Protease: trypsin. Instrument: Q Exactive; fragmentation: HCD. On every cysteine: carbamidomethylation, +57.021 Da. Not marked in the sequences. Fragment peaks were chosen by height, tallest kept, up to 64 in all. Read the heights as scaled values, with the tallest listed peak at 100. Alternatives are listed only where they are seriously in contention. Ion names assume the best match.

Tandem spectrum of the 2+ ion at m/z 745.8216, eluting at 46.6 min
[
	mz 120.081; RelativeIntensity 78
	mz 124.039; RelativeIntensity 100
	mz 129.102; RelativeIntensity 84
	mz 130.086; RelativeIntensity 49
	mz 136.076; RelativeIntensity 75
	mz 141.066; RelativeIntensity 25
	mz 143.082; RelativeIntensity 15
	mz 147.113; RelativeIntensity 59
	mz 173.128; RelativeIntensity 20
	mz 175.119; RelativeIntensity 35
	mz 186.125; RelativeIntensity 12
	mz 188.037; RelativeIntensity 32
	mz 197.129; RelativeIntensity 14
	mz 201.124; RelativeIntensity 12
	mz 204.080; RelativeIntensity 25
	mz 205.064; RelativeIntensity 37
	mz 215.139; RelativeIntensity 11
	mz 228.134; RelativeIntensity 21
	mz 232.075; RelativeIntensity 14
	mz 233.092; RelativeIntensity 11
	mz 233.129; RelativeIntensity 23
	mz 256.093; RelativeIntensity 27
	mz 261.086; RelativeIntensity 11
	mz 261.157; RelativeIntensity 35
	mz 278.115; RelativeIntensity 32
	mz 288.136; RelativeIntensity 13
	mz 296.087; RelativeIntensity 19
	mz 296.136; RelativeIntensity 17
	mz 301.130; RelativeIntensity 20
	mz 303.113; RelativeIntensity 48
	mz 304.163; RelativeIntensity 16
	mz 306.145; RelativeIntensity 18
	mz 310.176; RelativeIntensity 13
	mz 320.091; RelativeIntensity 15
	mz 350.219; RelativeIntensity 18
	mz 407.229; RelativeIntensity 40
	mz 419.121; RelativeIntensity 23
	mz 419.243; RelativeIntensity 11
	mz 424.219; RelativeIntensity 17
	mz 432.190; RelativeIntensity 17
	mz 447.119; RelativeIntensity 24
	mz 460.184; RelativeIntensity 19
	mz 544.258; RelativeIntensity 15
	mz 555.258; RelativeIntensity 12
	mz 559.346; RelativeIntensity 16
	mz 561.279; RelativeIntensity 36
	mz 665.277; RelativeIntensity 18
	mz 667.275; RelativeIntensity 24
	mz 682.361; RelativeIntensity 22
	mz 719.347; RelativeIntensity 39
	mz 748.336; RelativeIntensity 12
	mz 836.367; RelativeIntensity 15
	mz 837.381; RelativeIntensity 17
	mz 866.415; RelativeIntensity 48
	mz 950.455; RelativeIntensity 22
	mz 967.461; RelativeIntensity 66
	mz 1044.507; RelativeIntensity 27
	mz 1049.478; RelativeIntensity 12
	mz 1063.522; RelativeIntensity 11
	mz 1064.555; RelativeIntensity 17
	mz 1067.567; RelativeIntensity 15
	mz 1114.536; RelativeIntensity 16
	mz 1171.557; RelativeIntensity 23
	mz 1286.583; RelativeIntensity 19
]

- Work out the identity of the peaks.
  147.113 → y1+ +K
261.157 → y2+ +N
424.219 → y3+ +Y
561.279 → y4+ +H
719.347 → y6+ +GT
866.415 → y7+ +F
967.461 → y8+ +T
1114.536 → y9+ +F
1171.557 → y10+ +G
1286.583 → y11+ +D
205.064 → b2+ +GM[Oxidation]
320.091 → b3+ +D
129.102 → y1-H2O+
130.086 → y1-NH3+
544.258 → y4-NH3+
141.066 → b2-CH4SO+
256.093 → b3-CH4SO+
460.184 → b5-CH4SO+
288.136 → int. GFT-H2O
296.136 → int. GTH
306.145 → int. GFT
120.081 → immonium F
136.076 → immonium Y

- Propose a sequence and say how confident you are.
  GM[Oxidation]DGFTFGTHYNK
How sure: 0.99

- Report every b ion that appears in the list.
  b2 and b3.

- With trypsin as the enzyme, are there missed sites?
  None were missed.

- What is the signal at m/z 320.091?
  m/z 320.091 is due to b3+, that is, the first 3 residues (GMD), charge 1+.

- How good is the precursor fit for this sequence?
  Calculation gives m/z 745.8221, hence an error of -0.6 ppm.